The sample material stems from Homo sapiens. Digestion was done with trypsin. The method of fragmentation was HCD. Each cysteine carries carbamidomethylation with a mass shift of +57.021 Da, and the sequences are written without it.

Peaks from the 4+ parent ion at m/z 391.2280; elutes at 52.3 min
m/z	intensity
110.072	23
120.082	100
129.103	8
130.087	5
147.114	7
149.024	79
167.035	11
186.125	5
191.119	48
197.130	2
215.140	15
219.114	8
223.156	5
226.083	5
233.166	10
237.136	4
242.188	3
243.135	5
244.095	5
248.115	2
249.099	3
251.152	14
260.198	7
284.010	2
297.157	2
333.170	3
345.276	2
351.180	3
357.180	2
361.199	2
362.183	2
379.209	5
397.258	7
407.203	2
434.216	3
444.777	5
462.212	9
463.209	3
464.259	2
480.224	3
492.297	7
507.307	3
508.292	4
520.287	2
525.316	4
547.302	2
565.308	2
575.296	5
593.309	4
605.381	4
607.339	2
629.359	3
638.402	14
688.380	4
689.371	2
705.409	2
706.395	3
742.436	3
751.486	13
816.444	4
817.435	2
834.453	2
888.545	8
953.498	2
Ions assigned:
m/z 110.072: imm H
m/z 120.082: imm F
m/z 129.103: y1-H2O+
m/z 130.087: y1-NH3+
m/z 147.114: y1+
m/z 191.119: a2+
m/z 219.114: b2+
m/z 223.156: int(HL-CO)
m/z 237.136: int(VH)
m/z 242.188: y2-H2O+
m/z 244.095: int(QN(+0.98))
m/z 251.152: int(HL)
m/z 260.198: y2+
m/z 357.180: int(LQN(+0.98))
m/z 379.209: int(LQH)
m/z 397.258: y3+
m/z 444.777: y7++
m/z 480.224: int(QN(+0.98)VH)
m/z 492.297: int(HLLQ)
m/z 507.307: y4-H2O+
m/z 508.292: y4-NH3+
m/z 525.316: y4+
m/z 607.339: y10-NH3++
m/z 638.402: y5+
m/z 751.486: y6+
m/z 888.545: y7+
Candidate: AFLQN(+0.98)VHLLQHLK
Match confidence: moderate
Close rivals: AFLQ(+0.98)NVHLLQHLK - very weak
From protein: Zinc finger imprinted 2 (ZIM2, Q9NZV7)
Location: 420-432
Organism: Homo sapiens